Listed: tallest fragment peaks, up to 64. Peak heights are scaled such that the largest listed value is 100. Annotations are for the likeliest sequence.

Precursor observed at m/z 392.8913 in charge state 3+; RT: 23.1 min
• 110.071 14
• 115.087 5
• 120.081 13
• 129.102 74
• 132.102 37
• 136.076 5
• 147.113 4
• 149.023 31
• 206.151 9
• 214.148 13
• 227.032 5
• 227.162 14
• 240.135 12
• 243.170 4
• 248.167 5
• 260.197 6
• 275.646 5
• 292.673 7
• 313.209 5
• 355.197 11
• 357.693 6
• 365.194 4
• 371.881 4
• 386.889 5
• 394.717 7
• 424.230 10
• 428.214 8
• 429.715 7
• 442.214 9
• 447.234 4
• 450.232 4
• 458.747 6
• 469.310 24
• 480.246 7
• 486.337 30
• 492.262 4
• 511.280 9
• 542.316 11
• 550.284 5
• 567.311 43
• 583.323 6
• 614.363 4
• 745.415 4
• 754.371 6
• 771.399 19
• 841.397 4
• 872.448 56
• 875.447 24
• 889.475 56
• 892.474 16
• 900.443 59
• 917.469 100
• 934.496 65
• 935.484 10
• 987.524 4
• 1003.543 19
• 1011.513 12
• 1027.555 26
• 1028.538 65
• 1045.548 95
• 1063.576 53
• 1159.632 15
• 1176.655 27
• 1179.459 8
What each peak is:
132.102 y1 +L
260.197 y2 +K
313.209 b2 +RR
469.310 b3 +R
292.673 b4²⁺ +D
394.717 b6²⁺ +FG
917.469 b7 +E
243.170 y2-NH3
567.311 b4-NH3
357.693 b5-NH3²⁺
771.399 b6-NH3
900.443 b7-NH3
450.232 b7-H2O²⁺
1027.555 b8-H2O
1028.538 b8-NH3
889.475 a7
386.889 parent-H2O³⁺
1176.655 parent
120.081 imm. F
Sequence: RRRDFGEKL (prob. 99%)
Mods: none
Elemental formula: C50H85N19O14
Precursor mass error: -0.2 ppm
Matched intensity: 41%
From protein: E3 ubiquitin-protein ligase TRIM32 (TRIM32, Q13049)
Protein's organism: Homo sapiens
Measured neutral mass: 1175.652 Da
Residues the ladder does not order: F5-G6

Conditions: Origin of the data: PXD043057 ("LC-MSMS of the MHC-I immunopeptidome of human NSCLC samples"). Sample species: Homo sapiens. Recorded for this sample: material: lung tumor tissue; clinical group: non-small cell lung carcinoma; extract: MHC class I immunoprecipitation (W6/32), eluted peptides. The peptides went into the measurement without being digested by a protease. The mass spectrometer used for acquisition was orbitrap.